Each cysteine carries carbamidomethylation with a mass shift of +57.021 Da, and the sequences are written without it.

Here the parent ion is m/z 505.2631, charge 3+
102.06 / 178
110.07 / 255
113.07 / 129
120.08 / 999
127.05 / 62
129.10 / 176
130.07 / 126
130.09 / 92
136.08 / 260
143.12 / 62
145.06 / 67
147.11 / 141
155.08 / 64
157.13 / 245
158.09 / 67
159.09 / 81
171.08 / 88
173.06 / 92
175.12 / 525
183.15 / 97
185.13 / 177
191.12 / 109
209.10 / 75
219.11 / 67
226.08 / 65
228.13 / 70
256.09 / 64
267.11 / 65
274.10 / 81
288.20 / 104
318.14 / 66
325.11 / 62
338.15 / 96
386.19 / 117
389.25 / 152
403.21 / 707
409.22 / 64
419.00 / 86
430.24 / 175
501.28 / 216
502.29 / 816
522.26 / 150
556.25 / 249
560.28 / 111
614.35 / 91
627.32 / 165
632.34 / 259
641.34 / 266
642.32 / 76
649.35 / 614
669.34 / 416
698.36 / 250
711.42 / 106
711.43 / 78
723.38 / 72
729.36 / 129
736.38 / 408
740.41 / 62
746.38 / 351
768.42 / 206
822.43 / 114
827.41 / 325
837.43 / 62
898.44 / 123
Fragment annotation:
ion	m/z
y1 +R	175.12
y2 +L	288.20
y3 +T	389.25
y5 +EN	632.34
y6 +N	746.38
b2 +FA	219.11
b5 +AHE	556.25
b6 +L	669.34
y1-17	158.09
y6-17	729.36
a2	191.12
a6	641.34
internal AHE	338.15
E immonium	102.06
H immonium	110.07
F immonium	120.08
Best candidate: FAAHELVNENTLR, confident
Mods: none
Chemical formula: C66H104N20O21
Intensity explained: 35%
Backbone bonds with an ion: 8 of 12
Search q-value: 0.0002
Taxon: Trypanosoma brucei
Observed mass: 1512.767 Da

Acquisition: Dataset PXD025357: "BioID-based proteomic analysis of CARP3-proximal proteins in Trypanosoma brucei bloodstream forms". Species sampled: Trypanosoma brucei. Experimental condition: material: cells; time: bloodstream form. Enzymatic digestion was performed using trypsin. MS instrument: Q Exactive. Fragment peaks have been charge-reduced to 1+ wherever their charge could be determined.